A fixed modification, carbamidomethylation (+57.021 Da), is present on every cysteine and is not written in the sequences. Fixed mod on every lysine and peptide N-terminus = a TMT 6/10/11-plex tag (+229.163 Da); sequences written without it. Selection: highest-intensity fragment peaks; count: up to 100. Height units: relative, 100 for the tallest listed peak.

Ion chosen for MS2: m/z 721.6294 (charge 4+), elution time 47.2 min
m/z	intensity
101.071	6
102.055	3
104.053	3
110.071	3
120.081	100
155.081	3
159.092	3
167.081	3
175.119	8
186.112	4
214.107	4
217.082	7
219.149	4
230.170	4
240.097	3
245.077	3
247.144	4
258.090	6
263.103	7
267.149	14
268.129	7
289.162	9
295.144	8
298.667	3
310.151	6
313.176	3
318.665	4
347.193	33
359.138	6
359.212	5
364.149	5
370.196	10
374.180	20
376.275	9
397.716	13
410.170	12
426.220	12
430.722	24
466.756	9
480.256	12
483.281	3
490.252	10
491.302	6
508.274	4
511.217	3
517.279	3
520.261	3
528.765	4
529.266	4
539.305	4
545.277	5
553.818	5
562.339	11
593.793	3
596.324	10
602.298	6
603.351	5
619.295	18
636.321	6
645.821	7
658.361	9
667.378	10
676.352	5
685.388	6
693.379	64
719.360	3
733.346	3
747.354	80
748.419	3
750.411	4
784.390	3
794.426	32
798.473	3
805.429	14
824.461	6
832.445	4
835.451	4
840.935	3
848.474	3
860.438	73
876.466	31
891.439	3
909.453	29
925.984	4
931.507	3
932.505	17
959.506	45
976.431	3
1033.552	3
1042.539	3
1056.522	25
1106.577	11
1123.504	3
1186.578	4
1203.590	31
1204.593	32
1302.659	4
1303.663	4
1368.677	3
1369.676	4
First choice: AKDEGFVQISNIFNETAEQER
Estimated confidence: probable, 90%
PTMs: only the fixed ones; Formula: C120[13C]8H201N31[15N]2O42; Intensity explained: 14%; Cleavages seen: 8 of 20; Protein's organism: Oceanidesulfovibrio marinus; Measured neutral mass: 2882.488 Da; Stretches of unproven order: A1-F6, I9-N11, N14-E15, T16-E20
Identified fragments:
  101.071 Q immonium
  102.055 E immonium
  120.081 F immonium
  175.119 y1
  230.170 cleaved tag
  553.818 b6 2+
  603.351 b7 2+
  667.378 b8 2+
  733.346 y6
  824.461 b11 2+
  976.431 y8
  1123.504 y9

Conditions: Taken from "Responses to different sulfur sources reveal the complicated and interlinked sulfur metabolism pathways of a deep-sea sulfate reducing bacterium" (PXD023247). Sample origin: Oceanidesulfovibrio marinus. The proteins were cleaved with trypsin. The peptide ions were fragmented by HCD; the mass spectrometer was Q Exactive Plus.